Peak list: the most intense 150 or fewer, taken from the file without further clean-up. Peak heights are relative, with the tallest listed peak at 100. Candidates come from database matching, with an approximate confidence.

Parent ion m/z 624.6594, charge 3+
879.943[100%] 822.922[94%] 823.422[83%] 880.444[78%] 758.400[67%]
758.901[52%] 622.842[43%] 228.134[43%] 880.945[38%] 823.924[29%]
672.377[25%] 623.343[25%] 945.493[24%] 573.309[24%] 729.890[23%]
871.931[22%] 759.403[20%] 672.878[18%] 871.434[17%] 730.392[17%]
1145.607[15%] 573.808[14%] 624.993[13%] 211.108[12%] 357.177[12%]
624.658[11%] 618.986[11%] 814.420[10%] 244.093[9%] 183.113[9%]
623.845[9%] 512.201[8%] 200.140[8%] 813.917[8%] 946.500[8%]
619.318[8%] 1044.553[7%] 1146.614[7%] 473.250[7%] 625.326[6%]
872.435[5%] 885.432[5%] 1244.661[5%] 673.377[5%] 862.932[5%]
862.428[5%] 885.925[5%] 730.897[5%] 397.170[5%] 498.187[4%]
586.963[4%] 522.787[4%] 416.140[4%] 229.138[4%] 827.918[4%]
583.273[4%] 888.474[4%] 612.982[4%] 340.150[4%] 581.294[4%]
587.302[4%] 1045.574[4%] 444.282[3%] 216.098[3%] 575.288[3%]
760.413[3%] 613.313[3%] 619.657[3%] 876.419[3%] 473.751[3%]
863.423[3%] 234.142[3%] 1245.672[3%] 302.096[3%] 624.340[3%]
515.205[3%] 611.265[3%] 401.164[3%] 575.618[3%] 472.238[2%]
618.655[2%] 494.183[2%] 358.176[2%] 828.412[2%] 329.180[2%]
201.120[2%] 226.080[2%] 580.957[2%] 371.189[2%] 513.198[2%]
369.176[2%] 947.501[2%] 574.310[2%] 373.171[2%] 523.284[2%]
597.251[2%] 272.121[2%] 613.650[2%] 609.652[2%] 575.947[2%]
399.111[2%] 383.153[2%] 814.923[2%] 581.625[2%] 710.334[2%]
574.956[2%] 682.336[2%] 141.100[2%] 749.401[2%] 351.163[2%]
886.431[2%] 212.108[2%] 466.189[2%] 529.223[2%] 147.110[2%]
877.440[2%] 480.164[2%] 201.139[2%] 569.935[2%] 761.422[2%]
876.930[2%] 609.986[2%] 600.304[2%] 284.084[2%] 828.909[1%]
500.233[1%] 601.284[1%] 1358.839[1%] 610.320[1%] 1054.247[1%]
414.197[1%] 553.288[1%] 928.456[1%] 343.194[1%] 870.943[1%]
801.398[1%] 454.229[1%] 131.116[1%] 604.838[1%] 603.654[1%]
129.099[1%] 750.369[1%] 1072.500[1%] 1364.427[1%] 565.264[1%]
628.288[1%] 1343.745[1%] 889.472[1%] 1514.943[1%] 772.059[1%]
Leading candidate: INEGDVVTVGQC(cam)RPLSK
Reliability: 0.99
Molecular formula: C78H134N24O27S | Precursor error: -0.4 ppm | Explained intensity: 84% | Organism: Schizosaccharomyces pombe | Residues whose order the peaks leave open: Q11-R13, P14-L15
Marked peaks: 147.110 -> y1, 200.140 -> a2, 211.108 -> b2-17, 216.098 -> int(NE-28), 226.080 -> int(NE-18), 228.134 -> b2, 229.138 -> b2 13C, 234.142 -> y2, 244.093 -> int(NE), 272.121 -> int(GDV), 302.096 -> int(EGD), 329.180 -> a3, 340.150 -> b3-17, 357.177 -> b3, 371.189 -> int(GDVV), 397.170 -> b4-17, 401.164 -> int(EGDV), 414.197 -> b4, 416.140 -> int(NEGD), 444.282 -> y4, 473.250 -> y8(2+), 473.751 -> y8(2+) 13C, 512.201 -> b5-17, 522.787 -> y9(2+), 523.284 -> y9(2+) 13C, 529.223 -> b5, 573.309 -> y10(2+), 573.808 -> y10(2+) 13C, 574.310 -> y10(2+) 13C2, 586.963 -> y16(3+), 587.302 -> y16(3+) 13C, 611.265 -> b6-17, 618.655 -> precursor-18(3+), 618.986 -> precursor-17(3+), 619.318 -> precursor-17(3+) 13C, 619.657 -> precursor-17(3+) 13C2, 622.842 -> y11(2+), 623.343 -> y11(2+) 13C, 623.845 -> y11(2+) 13C2, 624.658 -> precursor(3+), 624.993 -> precursor(3+) 13C, 625.326 -> precursor(3+) 13C2, 628.288 -> b6, 672.377 -> y12(2+), 672.878 -> y12(2+) 13C, 673.377 -> y12(2+) 13C2, 710.334 -> b7-17, 729.890 -> y13(2+), 730.392 -> y13(2+) 13C, 730.897 -> y13(2+) 13C2, 749.401 -> y14-18(2+), 758.400 -> y14(2+), 758.901 -> y14(2+) 13C, 759.403 -> y14(2+) 13C2, 813.917 -> y15-18(2+), 814.420 -> y15-18(2+) 13C, 814.923 -> y15-18(2+) 13C2, 822.922 -> y15(2+), 823.422 -> y15(2+) 13C, 823.924 -> y15(2+) 13C2, 870.943 -> y16-18(2+), 879.943 -> y16(2+), 880.444 -> y16(2+) 13C, 880.945 -> y16(2+) 13C2, 888.474 -> y7, 889.472 -> y7 13C, 945.493 -> y8, 946.500 -> y8 13C, 947.501 -> y8 13C2, 1044.553 -> y9, 1145.607 -> y10, 1146.614 -> y10 13C, 1343.745 -> y12

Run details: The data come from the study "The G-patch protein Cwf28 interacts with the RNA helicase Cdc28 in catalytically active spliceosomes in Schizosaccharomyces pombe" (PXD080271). Organism of origin: Schizosaccharomyces pombe. Recorded for this sample: strain: h- cwf28-TAP::KanMX4; genotype: Cwf28 C-terminally TAP-tagged; material: tandem affinity purification eluate from cells; treatment: bait: Cwf28-TAP; medium: YE + 5S, 32 °C; extract: tandem affinity purification, tryptic digest. Enzyme used for proteolysis: trypsin. Instrument: LTQ Orbitrap Elite (fragmentation by HCD).